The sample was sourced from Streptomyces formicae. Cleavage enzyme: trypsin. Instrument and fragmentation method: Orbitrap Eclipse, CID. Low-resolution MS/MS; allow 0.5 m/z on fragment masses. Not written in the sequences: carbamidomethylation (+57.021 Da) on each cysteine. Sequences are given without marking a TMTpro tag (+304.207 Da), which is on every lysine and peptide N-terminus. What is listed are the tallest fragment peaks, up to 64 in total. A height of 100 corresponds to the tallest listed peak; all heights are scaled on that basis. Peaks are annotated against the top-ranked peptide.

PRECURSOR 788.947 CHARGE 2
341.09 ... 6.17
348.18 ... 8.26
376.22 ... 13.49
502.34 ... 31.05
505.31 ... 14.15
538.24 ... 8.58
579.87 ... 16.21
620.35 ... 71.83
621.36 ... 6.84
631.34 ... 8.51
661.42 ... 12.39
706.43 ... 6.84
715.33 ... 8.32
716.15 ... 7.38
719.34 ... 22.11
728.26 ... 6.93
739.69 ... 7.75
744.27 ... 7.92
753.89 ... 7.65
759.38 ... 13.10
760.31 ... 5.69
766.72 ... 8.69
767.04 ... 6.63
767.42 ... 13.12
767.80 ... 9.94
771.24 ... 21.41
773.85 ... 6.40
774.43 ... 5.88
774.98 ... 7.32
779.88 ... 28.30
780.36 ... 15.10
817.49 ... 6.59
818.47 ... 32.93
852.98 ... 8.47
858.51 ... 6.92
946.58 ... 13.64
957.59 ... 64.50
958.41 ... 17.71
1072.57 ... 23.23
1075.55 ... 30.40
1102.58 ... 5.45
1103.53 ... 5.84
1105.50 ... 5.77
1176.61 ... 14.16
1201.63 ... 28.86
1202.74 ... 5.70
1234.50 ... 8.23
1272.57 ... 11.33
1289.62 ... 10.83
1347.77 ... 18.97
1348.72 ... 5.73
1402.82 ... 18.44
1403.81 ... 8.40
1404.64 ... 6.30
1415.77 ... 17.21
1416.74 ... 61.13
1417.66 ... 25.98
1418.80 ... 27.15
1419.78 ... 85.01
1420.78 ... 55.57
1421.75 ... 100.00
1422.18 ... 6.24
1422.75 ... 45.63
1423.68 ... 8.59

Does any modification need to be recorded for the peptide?
The answer is no.

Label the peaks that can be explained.
y4 = 502.34, y5 +E = 631.34, y6 +Q = 759.38, y7 +V = 858.51, y8 +V = 957.59, y9 +D = 1072.57, y10 +E = 1201.63, b1 +A = 376.22, b2 +E = 505.31, b3 +D = 620.35, b4 +V = 719.34, b5 +V = 818.47, b6 +Q = 946.58, b7 +E = 1075.55, b8 +T = 1176.61, b9 +L = 1289.62, b10 +I = 1402.82, b9-NH3 = 1272.57, a1 = 348.18, precursor-H2O²⁺ = 779.88, b3 isotope = 621.36, y6 isotope = 760.31, y8 isotope = 958.41, y10 isotope = 1202.74, b10 isotope = 1403.81

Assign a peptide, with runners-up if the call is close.
AEDVVQETLIR [99%]

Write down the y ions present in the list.
y4, y5, y6, y7, y8, y9 and y10.

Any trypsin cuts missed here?
No missed cleavages.

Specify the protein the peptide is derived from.
RNA polymerase sigma factor (J4032_31755, A0ABY3WV49), residues 60 to 70; it is shared, with other genes numbering 1.